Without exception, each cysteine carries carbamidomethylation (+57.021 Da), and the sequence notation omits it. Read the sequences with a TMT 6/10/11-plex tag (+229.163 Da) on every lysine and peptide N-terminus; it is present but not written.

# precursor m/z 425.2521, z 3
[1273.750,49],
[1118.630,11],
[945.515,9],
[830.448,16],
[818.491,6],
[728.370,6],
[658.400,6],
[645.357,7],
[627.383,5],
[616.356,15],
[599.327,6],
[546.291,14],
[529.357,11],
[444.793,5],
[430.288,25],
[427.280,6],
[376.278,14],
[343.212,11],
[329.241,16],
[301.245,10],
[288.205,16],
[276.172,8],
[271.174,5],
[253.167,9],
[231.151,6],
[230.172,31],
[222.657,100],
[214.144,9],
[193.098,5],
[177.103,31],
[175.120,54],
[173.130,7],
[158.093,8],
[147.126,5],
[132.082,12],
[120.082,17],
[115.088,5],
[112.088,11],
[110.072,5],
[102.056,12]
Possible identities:
#1 VTVEGDLRR (prob. 0.99)
Modified residues: only the fixed ones
Formula: C51[13C]4H97N16[15N]O17
Calculated monoisotopic mass: 1272.7353 Da
Share of listed intensity explained: 66%
Protein: Small ribosomal subunit protein uS13 (rpsM, Q0K642)
Protein positions: 63-71
Organism: Cupriavidus necator
Residues whose order the peaks leave open: G5-D6, L7-R8
Peak labels: 102.056 -> imm. E, 112.088 -> imm. R-NH3, 158.093 -> y1-NH3, 175.120 -> y1, 214.144 -> y3-NH3^2, 222.657 -> y3^2, 230.172 -> cleaved tag, 301.245 -> a1, 329.241 -> b1, 427.280 -> y3-NH3, 430.288 -> b2, 529.357 -> b3, 599.327 -> y5-NH3, 616.356 -> y5, 658.400 -> b4, 728.370 -> y6-NH3, 830.448 -> b6, 945.515 -> y8, 1273.750 -> parent

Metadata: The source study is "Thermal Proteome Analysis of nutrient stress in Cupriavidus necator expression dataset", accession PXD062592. This sample is of Cupriavidus necator H16 origin. The sample: strain: H16; material: cells. Proteolysis was carried out with trypsin. Measurements were performed with Q Exactive as the instrument. These are deconvoluted peaks, so an ion of higher charge, the precursor included, can appear at its 1+ m/z.